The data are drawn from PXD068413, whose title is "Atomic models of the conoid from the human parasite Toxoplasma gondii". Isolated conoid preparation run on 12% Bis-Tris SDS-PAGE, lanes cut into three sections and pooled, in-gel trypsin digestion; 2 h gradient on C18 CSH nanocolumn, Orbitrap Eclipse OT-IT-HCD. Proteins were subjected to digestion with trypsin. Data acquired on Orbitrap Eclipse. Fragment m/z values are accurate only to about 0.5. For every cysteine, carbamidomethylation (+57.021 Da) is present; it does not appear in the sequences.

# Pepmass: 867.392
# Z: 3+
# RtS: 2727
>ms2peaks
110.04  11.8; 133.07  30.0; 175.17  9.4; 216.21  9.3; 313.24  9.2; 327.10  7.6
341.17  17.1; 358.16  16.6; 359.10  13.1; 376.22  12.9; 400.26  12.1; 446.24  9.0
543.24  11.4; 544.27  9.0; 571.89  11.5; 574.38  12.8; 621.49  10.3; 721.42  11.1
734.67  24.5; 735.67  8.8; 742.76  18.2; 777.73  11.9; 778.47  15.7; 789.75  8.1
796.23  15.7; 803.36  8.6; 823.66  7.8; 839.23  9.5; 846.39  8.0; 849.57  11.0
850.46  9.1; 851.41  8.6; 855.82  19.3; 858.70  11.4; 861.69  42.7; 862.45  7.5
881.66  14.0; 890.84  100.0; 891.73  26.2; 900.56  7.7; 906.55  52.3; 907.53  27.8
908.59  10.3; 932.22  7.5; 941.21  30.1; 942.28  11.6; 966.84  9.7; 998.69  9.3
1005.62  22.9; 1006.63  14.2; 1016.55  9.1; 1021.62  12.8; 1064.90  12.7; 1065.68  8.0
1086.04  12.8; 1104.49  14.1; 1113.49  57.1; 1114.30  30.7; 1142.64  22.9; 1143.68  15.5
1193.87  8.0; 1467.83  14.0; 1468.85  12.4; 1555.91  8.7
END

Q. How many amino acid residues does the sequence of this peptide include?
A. 24 residues.

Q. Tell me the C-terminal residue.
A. The residue is arginine (R).

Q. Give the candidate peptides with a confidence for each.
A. QSCPSCTPQSPEVHVGQFSSPGAR - almost certain

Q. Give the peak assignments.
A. 110.04: imm H; 175.17: y1; 216.21: b2; 358.16: b3-H2O; 376.22: b3; 400.26: y4; 543.24: b5-NH3; 571.89: y11++; 574.38: y6; 621.49: y12++; 721.42: y7; 734.67: y14++; 742.76: y21+++; 803.36: b7-H2O; 849.57: y8; 861.69: precursor-H2O+++; 881.66: y17-H2O++; 890.84: y17++; 900.56: b8-H2O; 906.55: y9; 907.53: y9 isotope; 941.21: y18++; 1005.62: y10; 1006.63: y10 isotope; 1064.90: y20++; 1113.49: y21++; 1142.64: y11; 1143.68: y11 isotope; 1467.83: y14; 1468.85: y14 isotope

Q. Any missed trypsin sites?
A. The peptide contains none.

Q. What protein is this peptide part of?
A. Uncharacterized protein (TGME49_263540, S8F898), residues 572 to 595.

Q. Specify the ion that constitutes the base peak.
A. The ion y17++ gives the peak at m/z 890.84; it corresponds to the last 17 residues (PQSPEVHVGQFSSPGAR), charge 2+.

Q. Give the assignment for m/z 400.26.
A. What appears at m/z 400.26 is y4, namely the last 4 residues (PGAR), charge 1+.